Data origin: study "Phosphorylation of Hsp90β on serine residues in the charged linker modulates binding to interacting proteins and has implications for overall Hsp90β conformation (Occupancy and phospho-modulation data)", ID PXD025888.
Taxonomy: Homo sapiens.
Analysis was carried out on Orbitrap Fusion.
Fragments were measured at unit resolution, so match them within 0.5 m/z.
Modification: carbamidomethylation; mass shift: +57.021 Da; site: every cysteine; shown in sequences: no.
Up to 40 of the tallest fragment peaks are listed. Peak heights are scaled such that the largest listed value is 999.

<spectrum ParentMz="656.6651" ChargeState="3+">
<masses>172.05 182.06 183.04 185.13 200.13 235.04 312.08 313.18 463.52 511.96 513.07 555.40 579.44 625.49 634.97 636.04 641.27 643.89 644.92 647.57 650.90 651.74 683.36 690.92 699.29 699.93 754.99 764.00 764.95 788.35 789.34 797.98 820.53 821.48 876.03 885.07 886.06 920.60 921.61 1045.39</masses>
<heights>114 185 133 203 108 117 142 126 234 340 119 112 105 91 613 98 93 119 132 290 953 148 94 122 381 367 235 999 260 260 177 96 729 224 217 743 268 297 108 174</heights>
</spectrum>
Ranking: {"QAELEEGR[Label:13C(6)15N(4)]PQHQEQLR[Label:13C(6)15N(4)]": "99%"}
Modifications: a heavy SILAC label on R8 and a heavy SILAC label on R16
Elemental formula: C68[13C]12H130N20[15N]8O29
Precursor mass error: +0.5 ppm
Protein match: Golgi integral membrane protein 4 (GOLIM4, O00461)
Position in protein: 463-478
Precursor neutral mass: 1966.973 Da
Peaks accounted for: y12 2+ = 764.00; precursor-H2O 3+ = 650.90; y14 2+ = 885.07; y13 2+ or y6 = 820.53; y10 2+ = 634.97; y11 2+ = 699.29; y15 2+ = 920.60; y12-H2O 2+ = 754.99; y14-H2O 2+ = 876.03; y1 = 185.13; b2-H2O = 182.06; y8 = 1045.39; b3-NH3 = 312.08; a2 = 172.05; y4 = 555.40; b2 = 200.13; y5 = 683.36